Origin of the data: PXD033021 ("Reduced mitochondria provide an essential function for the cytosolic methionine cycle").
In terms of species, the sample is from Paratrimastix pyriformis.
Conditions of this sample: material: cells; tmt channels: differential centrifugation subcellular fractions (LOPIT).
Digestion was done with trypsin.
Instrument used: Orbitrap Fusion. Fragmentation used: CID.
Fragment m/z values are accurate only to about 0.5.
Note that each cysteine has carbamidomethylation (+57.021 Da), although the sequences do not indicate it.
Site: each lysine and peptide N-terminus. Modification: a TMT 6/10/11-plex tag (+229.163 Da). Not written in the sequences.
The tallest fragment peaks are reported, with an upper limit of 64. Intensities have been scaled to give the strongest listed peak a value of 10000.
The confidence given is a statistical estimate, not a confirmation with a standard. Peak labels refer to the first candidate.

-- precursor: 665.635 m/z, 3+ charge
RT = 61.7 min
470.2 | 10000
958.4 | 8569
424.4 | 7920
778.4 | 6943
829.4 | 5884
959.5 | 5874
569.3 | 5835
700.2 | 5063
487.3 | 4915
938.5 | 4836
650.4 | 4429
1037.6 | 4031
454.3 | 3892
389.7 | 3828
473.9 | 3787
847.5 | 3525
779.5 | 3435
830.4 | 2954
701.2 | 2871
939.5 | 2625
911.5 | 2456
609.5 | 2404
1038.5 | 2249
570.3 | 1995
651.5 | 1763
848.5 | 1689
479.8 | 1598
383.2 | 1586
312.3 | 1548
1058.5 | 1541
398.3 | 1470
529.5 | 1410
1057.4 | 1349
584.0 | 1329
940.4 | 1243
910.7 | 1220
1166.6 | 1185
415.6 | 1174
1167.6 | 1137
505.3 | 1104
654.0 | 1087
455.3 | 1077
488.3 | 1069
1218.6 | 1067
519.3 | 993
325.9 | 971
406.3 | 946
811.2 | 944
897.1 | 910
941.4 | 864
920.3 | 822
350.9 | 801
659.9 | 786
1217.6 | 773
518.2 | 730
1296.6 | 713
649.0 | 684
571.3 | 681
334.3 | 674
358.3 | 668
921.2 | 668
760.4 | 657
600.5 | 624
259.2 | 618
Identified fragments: 312.3 [y2 +HR]; 383.2 [y3 +A]; 454.3 [y4 +A]; 569.3 [y5 +D]; 700.2 [y6 +M]; 350.9 [y6++]; 829.4 [y7 +E]; 415.6 [y7++]; 958.4 [y8 +E]; 479.8 [y8++]; 1057.4 [y9 +V]; 529.5 [y9++]; 1217.6 [y10 +C]; 609.5 [y10++]; 487.3 [b2 +EQ]; 650.4 [b3 +Y]; 325.9 [b3++]; 778.4 [b4 +Q]; 938.5 [b5 +C]; 1037.6 [b6 +V]; 519.3 [b6++]; 1166.6 [b7 +E]; 584.0 [b7++]; 910.7 [b13++]; 406.3 [y7-H2O++]; 600.5 [y10-H2O++]; 760.4 [b4-H2O]; 659.9 [precursor-H2O+++]; 455.3 [y4 isotope]; 488.3 [b2 isotope]; 570.3 [y5 isotope]; 651.5 [b3 isotope]; 701.2 [y6 isotope]; 779.5 [b4 isotope]; 830.4 [y7 isotope]; 939.5 [b5 isotope]; 959.5 [y8 isotope]; 1038.5 [b6 isotope]
Assignment: EQYQCVEEMDAAHR
Conf.: 0.99
Not ruled out: none
Mods: only the fixed ones
Elemental formula: C79[13C]4H128N23[15N]O29S2
Calculated monoisotopic mass: 1993.8825 Da
Matched intensity: 67%
Bond coverage: 12 of 13
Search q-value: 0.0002
Species: Paratrimastix pyriformis
Observed mass: 1993.883 Da